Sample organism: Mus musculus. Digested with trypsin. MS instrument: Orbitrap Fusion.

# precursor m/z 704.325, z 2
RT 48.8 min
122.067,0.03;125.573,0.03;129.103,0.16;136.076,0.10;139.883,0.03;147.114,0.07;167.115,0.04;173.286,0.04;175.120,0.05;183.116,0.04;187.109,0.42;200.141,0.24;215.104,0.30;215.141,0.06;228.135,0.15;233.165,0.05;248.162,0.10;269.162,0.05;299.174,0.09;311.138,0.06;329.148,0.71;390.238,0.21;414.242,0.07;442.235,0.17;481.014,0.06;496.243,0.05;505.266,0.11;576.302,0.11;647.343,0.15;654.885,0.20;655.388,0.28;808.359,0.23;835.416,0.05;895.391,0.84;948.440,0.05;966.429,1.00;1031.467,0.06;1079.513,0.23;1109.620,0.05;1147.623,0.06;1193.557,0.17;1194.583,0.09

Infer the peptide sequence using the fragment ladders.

The neutral mass calculated from the precursor m/z 704.325 and charge 2+ is 1406.635 Da.

y-ion series, C-terminus onward, starting at 19.018 (water plus a proton):
y1 147.114: +128.096 = K
y ion 390.238: +243.124 = a gap consistent with D + K, or R + S
y ion 505.266: +115.028 = D
y ion 576.302: +71.036 = A
y ion 647.343: +71.041 = A
y ion 808.359: +161.016 = C(+58.01)
y ion 895.391: +87.032 = S
y ion 966.429: +71.038 = A
y ion 1079.513: +113.084 = L/I
y ion 1193.557: +114.044 = N
The last y ion falls 214.09 short of MH+, which corresponds to a gap consistent with D + V

Start at 1.007 (a proton) and follow the b series from the N-terminus:
b2 215.104: +214.097 = a gap consistent with D + V
b3 329.148: +114.044 = N
b4 442.235: +113.087 = L/I

From these steps alone: {214.097}NLASC(+58.01)AAD{243.124}K. I and L are not distinguished.

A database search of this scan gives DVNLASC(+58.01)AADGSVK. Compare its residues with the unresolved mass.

Gap 214.097 -> DV (214.095)
Gap 243.124 -> GSV (243.122)
Its calculated mass is 1406.635 Da, and the precursor gives 1406.635.

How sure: 99%
What each peak is: y1+ = 147.114; y4+ = 390.238; y5+ = 505.266; y6+ = 576.302; y7+ = 647.343; y8+ = 808.359; y9+ = 895.391; y10+ = 966.429; y11+ = 1079.513; y12+ = 1193.557; b2+ = 215.104; b3+ = 329.148; b4+ = 442.235; y1-H2O+ = 129.103; b3-H2O+ = 311.138; b5-NH3+ = 496.243; a2+ = 187.109; internal-NL-CO = 200.141; internal-NL = 228.135; internal-NLA = 299.174